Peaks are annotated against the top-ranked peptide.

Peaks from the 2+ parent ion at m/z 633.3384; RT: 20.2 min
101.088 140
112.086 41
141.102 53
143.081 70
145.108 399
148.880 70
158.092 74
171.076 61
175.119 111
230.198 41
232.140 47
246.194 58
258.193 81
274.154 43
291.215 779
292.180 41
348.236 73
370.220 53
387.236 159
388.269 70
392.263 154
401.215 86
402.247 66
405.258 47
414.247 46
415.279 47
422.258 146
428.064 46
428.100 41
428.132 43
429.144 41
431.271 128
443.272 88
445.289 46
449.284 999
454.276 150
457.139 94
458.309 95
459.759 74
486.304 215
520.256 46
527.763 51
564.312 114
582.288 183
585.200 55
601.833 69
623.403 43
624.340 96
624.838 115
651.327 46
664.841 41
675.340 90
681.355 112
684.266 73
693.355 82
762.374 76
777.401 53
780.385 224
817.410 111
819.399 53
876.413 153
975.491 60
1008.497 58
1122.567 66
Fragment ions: 291.215 -> y(1) +K(+144.10) | 392.263 -> y(2) +T | 449.284 -> y(3) +G | 564.312 -> y(4) +D | 693.355 -> y(5) +E | 780.385 -> y(6) +S | 1008.497 -> y(8) +EV | 258.193 -> b(1) +(+144.10)-I | 387.236 -> b(2) +E | 486.304 -> b(3) +V | 817.410 -> b(6) +SED | 431.271 -> y(3)-H2O | 675.340 -> y(5)-H2O | 762.374 -> y(6)-H2O | 230.198 -> a(1) | 458.309 -> a(3) | 624.340 -> prec-H2O^2 | 624.838 -> prec-NH3^2 | 145.108 -> intact tag
Putative IDs:
1. (+144.10)-IEVSEDGTK(+144.10) (90%)
Backbone bonds with an ion: 8 of 8; Organism: Homo sapiens; Neutral mass: 1264.662 Da; Order not fixed by the main ion series: none

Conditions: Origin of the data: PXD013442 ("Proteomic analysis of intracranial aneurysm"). The analysed material came from Homo sapiens. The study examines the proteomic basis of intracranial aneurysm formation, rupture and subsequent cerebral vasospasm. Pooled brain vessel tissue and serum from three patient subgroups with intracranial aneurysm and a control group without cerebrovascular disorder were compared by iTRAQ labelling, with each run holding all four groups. The proteins underwent trypsin digestion. The mass spectrometer used was LTQ Orbitrap, with HCD as the fragmentation method.